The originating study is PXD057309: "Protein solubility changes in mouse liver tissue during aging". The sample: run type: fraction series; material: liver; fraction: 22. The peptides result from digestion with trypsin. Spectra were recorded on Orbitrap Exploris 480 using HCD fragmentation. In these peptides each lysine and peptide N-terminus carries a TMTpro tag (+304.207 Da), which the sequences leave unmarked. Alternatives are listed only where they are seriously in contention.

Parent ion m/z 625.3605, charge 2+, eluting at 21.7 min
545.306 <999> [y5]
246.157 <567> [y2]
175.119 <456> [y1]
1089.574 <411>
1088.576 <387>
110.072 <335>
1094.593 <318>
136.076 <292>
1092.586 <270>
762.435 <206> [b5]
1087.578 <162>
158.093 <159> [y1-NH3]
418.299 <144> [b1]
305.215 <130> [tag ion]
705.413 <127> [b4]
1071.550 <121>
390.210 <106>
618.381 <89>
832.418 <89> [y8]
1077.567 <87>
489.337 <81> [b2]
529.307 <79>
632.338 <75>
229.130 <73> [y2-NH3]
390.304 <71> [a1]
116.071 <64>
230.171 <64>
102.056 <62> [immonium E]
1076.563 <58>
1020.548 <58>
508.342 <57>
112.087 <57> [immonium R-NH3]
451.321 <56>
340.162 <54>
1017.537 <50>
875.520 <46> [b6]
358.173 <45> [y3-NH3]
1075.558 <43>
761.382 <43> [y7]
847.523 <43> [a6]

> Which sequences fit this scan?
IATDGIEAR, near certain, 99%

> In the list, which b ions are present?
b1, b2, b4, b5 and b6.

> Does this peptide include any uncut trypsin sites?
Zero missed sites.

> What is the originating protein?
RelA-associated inhibitor (Ppp1r13l, Q5I1X5), residues 88 to 96.

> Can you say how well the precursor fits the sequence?
Calculated m/z 625.3572 implies an error of +5.3 ppm.